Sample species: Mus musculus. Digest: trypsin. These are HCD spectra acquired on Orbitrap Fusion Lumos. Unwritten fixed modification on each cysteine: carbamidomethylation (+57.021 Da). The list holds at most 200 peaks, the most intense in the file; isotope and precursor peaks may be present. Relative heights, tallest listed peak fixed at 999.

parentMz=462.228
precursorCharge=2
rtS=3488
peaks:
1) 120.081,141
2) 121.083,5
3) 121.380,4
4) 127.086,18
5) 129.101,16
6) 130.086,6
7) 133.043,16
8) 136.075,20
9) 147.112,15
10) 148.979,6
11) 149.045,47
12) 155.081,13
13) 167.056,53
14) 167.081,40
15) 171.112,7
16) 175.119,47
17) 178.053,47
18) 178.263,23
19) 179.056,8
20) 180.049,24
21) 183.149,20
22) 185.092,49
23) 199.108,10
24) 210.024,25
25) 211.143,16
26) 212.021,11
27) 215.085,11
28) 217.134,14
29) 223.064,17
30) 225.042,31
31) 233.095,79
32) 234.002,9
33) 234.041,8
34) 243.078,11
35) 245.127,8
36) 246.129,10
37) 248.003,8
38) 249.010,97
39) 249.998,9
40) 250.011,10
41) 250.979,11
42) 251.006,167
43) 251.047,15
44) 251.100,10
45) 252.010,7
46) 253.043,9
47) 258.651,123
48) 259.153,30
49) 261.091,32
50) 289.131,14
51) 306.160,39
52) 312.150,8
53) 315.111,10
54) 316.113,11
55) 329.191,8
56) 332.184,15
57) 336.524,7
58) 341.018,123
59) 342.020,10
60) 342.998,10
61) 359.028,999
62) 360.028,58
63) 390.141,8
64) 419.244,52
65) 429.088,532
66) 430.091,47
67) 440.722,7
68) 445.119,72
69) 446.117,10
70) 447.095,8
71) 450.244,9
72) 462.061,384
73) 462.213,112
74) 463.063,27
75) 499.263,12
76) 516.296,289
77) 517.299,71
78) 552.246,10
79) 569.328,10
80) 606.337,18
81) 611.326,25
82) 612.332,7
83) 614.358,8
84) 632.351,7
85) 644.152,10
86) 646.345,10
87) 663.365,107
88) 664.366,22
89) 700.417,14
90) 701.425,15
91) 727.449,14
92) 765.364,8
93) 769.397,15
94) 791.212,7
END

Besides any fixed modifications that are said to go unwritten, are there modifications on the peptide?
No, none to report.

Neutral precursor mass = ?
(m/z − 1.00728) × 2 = 922.441 Da.

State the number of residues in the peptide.
7 residues.

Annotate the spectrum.
- y1+, 175.119
- y2+, 306.160
- y3+, 419.244
- y4+, 516.296
- y4++, 258.651
- y5+, 663.365
- y5++, 332.184
- b2+, 261.091
- y2-NH3+, 289.131
- b2-H2O+, 243.078
- a2+, 233.095
- imm(F), 120.081
- imm(F) 13C, 121.083
- y4++ 13C, 259.153
- y4+ 13C, 517.299
- y5+ 13C, 664.366

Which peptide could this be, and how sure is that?
EMFPIMR
How sure: confident, 99%

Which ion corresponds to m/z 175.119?
The peak at m/z 175.119 comes from y1+, that is, the last residue (R), charge 1+.

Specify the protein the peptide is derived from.
Cytochrome P450 3A25 (Cyp3a25, O09158), residues 144 to 150; number of other genes with the same peptide: 2.

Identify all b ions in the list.
b2.

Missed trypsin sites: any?
No.